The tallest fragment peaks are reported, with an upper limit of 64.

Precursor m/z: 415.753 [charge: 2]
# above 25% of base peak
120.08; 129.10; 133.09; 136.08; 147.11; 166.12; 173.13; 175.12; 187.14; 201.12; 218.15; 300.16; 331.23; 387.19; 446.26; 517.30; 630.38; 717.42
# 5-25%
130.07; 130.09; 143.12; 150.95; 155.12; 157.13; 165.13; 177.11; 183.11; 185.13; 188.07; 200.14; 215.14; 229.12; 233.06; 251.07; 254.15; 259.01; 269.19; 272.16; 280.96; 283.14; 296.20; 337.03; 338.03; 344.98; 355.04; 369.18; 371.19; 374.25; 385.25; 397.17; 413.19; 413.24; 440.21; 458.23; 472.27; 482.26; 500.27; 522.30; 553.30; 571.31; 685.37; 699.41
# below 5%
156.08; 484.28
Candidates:
1) ISLADLAK, 99%
Monoisotopic mass: 829.4909 Da; Explained intensity: 61%; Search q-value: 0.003; From protein: Proteasome 26S non-ATPase subunit 3 (PTSG_02100, F2U2M6); Protein's organism: Salpingoeca rosetta; Measured neutral mass: 829.491 Da; Order not shown by the fragments: none
Peak labels: 717.42 (y7), 173.13 (a2), 201.12 (b2), 300.16 (LAD internal), 218.15 (y2), 517.30 (y5), 630.38 (y6), 331.23 (y3), 387.19 (SLAD internal), 147.11 (y1), 129.10 (y1-H2O), 446.26 (y4), 371.19 (ADLA internal), 272.16 (SLA internal), 130.09 (y1-NH3), 482.26 (b5-H2O), 185.13 (LA internal), 183.11 (b2-H2O), 472.27 (a5), 500.27 (b5), 385.25 (b4), 229.12 (DL internal), 200.14 (y2-H2O), 413.24 (LADL internal), 157.13 (LA-CO internal), 699.41 (y7-H2O), 254.15 (SLA-H2O internal), 296.20 (b3-H2O)

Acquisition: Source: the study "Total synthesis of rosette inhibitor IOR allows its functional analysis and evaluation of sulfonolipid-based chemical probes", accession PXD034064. Digestion of the proteins employed trypsin.